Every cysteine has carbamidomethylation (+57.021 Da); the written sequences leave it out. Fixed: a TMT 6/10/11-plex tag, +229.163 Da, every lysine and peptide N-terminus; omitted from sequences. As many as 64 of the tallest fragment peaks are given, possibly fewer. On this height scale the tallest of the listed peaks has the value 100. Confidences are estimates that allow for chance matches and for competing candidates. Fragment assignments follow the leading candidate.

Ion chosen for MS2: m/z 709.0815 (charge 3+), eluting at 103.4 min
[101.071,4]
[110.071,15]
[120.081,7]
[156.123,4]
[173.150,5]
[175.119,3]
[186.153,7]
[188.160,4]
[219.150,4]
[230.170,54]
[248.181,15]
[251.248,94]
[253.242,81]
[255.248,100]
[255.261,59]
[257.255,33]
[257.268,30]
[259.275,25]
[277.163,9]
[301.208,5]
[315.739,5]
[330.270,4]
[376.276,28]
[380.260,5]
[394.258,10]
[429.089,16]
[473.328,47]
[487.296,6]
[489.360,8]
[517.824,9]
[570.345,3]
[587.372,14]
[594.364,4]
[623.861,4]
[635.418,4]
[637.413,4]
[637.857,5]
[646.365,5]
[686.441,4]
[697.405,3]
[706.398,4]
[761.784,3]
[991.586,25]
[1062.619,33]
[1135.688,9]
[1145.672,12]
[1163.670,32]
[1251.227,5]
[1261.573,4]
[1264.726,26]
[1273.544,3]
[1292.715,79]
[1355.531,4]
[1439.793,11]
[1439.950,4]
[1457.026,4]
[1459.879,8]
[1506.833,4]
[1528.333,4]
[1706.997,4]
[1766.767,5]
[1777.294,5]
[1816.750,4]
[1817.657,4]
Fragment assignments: 376.276 [y1] | 473.328 [y2] | 587.372 [y3] | 686.441 [y4] | 301.208 [b1] | 394.258 [b3²⁺] | 991.586 [b5] | 1163.670 [b7] | 1292.715 [b8] | 1439.793 [b9] | 570.345 [y3-NH3] | 487.296 [b5-H2O²⁺] | 1145.672 [b7-H2O] | 637.857 [b8-H2O²⁺] | 1135.688 [a7] | 1264.726 [a8] | 120.081 [immonium F] | 230.170 [whole tag]
ID: AKEFGATEFVNPK [secure, 99%]
Mods: only the fixed ones | Precursor error: +1.8 ppm | Share of listed intensity explained: 36% | Source protein: S-(hydroxymethyl)glutathione dehydrogenase (A0A3Q2DLU3) | Position in protein: 234-246 | Observed mass: 2124.223 Da | Order taken from the database: K2-E3, F4-G5, A6-T7

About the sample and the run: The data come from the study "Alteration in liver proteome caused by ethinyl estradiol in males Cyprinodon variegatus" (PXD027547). The origin of the sample is Cyprinodon variegatus. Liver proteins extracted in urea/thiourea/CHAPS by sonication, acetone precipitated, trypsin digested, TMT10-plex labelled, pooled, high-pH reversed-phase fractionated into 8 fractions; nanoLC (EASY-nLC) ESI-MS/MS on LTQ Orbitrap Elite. Recorded for this sample: run type: fraction series; material: liver; sex: male; TMT mix: 5 ethinyl estradiol 100 ng/L pools and 5 solvent control (DMSO) pools; time: 7 days exposure. Proteins were subjected to digestion with trypsin. These spectra were measured on LTQ Orbitrap Elite.